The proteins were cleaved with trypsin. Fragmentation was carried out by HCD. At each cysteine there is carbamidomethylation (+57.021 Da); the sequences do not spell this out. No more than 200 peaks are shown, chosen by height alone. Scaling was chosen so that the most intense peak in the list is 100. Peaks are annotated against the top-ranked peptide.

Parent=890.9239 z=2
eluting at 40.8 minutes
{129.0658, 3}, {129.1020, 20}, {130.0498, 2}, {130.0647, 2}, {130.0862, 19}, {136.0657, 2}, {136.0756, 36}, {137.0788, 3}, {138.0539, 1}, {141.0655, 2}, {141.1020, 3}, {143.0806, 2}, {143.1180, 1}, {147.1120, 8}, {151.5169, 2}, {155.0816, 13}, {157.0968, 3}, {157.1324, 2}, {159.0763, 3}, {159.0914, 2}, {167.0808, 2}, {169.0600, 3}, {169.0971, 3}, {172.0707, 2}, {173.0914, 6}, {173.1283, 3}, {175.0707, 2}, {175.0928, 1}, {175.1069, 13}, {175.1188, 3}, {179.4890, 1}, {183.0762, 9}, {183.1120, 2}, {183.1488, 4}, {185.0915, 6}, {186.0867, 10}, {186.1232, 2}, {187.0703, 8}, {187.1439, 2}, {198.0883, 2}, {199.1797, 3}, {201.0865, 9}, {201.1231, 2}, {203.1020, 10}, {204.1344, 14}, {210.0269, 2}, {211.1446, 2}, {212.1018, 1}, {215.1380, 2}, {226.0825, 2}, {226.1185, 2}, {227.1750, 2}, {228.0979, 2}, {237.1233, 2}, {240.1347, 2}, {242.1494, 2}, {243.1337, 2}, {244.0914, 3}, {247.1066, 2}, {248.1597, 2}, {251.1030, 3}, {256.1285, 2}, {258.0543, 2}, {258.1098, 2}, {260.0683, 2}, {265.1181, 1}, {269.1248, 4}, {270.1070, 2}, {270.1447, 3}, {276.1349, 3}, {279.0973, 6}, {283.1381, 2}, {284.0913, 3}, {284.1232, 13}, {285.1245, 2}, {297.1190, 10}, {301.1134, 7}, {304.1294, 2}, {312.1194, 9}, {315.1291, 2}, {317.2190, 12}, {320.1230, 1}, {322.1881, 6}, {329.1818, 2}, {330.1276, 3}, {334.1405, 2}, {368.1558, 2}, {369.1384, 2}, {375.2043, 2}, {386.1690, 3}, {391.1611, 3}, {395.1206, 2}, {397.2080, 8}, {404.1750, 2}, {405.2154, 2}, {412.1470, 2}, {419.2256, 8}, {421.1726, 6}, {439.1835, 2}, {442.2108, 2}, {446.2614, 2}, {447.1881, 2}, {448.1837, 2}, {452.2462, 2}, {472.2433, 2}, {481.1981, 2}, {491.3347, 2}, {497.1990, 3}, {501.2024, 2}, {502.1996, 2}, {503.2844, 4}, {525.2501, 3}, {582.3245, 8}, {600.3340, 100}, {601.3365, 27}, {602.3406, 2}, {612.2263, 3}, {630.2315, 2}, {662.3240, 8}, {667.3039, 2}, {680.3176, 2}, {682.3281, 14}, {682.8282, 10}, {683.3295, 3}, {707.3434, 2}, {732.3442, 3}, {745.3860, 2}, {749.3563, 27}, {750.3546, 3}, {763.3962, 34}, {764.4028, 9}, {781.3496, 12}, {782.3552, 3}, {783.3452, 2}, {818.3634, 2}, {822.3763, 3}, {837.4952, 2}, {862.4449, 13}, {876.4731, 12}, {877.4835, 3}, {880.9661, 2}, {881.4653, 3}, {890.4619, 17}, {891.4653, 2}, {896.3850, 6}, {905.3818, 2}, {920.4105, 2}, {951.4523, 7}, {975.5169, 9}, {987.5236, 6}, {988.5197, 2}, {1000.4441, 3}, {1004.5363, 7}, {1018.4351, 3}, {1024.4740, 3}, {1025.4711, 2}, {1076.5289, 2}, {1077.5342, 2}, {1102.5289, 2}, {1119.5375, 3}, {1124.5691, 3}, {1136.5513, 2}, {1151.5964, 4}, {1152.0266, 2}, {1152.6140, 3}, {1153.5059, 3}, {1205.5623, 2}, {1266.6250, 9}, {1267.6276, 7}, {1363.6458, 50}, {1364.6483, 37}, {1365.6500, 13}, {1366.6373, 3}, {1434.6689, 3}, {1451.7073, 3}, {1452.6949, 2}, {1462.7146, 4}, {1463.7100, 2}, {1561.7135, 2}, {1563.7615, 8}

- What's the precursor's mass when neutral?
  It comes to 1779.833 Da, via (m/z − 1.00728) × 2.

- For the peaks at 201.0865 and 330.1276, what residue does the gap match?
  The match is glutamate (E): gap 129.0411, residue mass 129.0426.

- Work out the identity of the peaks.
  600.3340 y6; 136.0756 immonium Y; 763.3962 y7; 601.3365 y6 isotope; 129.1020 y1-H2O; 130.0862 y1-NH3; 204.1344 y2; 284.1232 internal PGE; 155.0816 internal PG; 876.4731 y8; 317.2190 y3; 297.1190 internal EGQ-H2O; 186.0867 internal GQ; 201.0865 b2; 312.1194 b3-H2O; 764.4028 y7 isotope; 1266.6250 y11; 183.0762 b2-H2O; 397.2080 internal PGEL; 147.1120 y1; 582.3245 y6-H2O; 187.0703 internal EG; 1004.5363 y9; 1267.6276 y11 isotope; 301.1134 internal GQD; 173.0914 a2; 987.5236 y9-NH3; 1151.5964 y10; 503.2844 y5; 497.1990 b5-H2O; 159.0763 internal EG-CO; 1434.6689 y13-NH3; 330.1276 b3; 1000.4441 b9-H2O; 612.2263 b6-H2O; 1018.4351 b9; 244.0914 internal QD; 391.1611 internal QDF; 276.1349 internal FQ; 1451.7073 y13; 169.0600 internal EG-H2O; 137.0788 immonium Y isotope; 877.4835 y8 isotope; 369.1384 b4-H2O; 242.1494 internal QL; 447.1881 internal YPGE; 602.3406 y6 2nd isotope; 215.1380 internal EL-CO; 745.3860 y7-H2O; 988.5197 y9-NH3 isotope; 243.1337 internal EL; 446.2614 y4; 630.2315 b6; 448.1837 internal GQDF; 186.1232 y2-H2O; 315.1291 internal EGQ; 285.1245 internal PGE isotope

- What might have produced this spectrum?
  EAEGQDFQLYPGELGK (very high)

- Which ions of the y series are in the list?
  y1, y2, y3, y4, y5, y6, y7, y8, y9, y10, y11 and y13.

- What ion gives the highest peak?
  The m/z 600.3340 peak is y6, meaning the last 6 residues (PGELGK), charge 1+.